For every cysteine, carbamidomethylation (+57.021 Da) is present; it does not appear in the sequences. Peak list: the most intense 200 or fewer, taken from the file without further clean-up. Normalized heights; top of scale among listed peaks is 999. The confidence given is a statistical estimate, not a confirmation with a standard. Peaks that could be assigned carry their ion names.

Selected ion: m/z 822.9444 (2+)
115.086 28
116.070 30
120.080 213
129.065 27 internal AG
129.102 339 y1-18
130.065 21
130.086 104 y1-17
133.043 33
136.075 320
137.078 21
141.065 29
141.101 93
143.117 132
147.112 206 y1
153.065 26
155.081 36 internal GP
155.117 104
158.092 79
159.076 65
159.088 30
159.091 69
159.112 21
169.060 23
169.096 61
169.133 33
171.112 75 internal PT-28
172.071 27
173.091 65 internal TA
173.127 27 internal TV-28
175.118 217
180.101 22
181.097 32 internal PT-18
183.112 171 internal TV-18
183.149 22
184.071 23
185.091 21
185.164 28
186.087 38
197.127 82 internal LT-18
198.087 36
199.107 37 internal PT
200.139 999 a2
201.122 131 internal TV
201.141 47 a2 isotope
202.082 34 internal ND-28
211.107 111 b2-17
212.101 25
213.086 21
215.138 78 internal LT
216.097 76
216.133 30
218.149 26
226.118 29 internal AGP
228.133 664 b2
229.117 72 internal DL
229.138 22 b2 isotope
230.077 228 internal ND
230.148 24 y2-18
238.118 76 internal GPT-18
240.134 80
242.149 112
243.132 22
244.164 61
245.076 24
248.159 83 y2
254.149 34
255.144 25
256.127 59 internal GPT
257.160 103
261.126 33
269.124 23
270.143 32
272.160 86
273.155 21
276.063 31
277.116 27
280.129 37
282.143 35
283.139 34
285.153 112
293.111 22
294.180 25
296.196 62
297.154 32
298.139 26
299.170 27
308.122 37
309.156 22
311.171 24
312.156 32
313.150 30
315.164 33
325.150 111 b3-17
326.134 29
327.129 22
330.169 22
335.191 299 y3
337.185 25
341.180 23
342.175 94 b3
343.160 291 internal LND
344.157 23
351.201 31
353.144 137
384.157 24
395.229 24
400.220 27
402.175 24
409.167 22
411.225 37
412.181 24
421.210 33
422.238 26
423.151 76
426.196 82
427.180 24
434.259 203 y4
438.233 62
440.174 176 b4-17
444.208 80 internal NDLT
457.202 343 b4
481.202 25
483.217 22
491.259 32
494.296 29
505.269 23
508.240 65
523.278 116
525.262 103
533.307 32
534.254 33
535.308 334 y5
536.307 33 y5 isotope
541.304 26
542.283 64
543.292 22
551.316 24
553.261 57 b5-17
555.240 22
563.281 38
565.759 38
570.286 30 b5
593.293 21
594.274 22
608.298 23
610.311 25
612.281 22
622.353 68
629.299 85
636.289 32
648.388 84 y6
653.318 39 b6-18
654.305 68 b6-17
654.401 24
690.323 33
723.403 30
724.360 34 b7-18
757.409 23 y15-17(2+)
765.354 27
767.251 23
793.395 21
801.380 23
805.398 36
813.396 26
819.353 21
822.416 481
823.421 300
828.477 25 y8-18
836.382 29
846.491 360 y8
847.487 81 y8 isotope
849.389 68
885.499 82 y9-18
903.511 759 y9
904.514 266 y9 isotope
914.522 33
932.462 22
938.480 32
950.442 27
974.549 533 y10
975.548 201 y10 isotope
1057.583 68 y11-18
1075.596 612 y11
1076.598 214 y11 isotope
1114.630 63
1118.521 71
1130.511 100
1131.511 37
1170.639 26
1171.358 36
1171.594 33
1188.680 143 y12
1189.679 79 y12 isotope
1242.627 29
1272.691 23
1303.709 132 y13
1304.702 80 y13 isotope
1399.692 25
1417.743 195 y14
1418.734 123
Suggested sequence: NLNDLTAGPTLTVSTK - confident, 99%
Molecular formula: C70H121N19O26; Calculated monoisotopic mass: 1643.8730 Da; Mass error: +0.7 ppm; Matched intensity: 59%; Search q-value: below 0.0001; From protein: Aldehyde dehydrogenase (PHATRDRAFT_31906, B7FPN7); Organism: Phaeodactylum tricornutum; Observed mass: 1643.874 Da

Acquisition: The origin of the sample is Phaeodactylum tricornutum. Conditions of this sample: material: cells. Digested with trypsin. MS instrument: Q Exactive Plus.